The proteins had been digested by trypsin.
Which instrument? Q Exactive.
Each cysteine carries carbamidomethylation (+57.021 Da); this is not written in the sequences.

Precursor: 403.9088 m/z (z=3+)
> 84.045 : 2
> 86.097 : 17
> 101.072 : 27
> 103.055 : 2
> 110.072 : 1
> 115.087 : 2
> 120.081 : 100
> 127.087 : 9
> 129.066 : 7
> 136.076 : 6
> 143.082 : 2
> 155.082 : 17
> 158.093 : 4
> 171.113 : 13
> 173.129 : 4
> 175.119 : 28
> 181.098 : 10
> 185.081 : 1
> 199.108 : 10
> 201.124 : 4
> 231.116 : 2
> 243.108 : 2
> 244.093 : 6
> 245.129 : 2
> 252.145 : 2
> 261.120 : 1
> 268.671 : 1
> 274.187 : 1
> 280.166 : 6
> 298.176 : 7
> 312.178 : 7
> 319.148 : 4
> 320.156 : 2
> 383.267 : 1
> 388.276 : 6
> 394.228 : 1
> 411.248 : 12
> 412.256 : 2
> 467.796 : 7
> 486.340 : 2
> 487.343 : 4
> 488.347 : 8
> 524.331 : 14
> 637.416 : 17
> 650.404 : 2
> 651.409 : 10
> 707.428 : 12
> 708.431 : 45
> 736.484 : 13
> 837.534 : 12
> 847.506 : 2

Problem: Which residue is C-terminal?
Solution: Arginine (R).

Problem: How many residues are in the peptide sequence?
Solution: Residue count: 11.

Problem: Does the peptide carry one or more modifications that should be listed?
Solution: None.

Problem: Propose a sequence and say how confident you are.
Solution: GAFPTVLLVHR (confidence 0.99)

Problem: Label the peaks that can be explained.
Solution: Imm-L/I (86.097) | a2 (101.072) | Imm-H (110.072) | Imm-F (120.081) | b2 (129.066) | y1-NH3 (158.093) | PT-CO internal (171.113) | TV-CO internal (173.129) | y1 (175.119) | PT-H2O internal (181.098) | PT internal (199.108) | TV internal (201.124) | FP internal (245.129) | PTV-H2O internal (280.166) | PTV internal (298.176) | y2 (312.178) | y3 (411.248) | y8²⁺ (467.796) | y4 (524.331) | y5 (637.416) | y6 (736.484) | y7 (837.534)

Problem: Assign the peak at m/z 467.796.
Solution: The ion at m/z 467.796 is y8²⁺, corresponding to the last 8 residues (PTVLLVHR), charge 2+.

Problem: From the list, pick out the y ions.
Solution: y1, y2, y3, y4, y5, y6, y7 and y8.

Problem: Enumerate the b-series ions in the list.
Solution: b2.

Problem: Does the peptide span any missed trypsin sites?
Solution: The peptide contains none.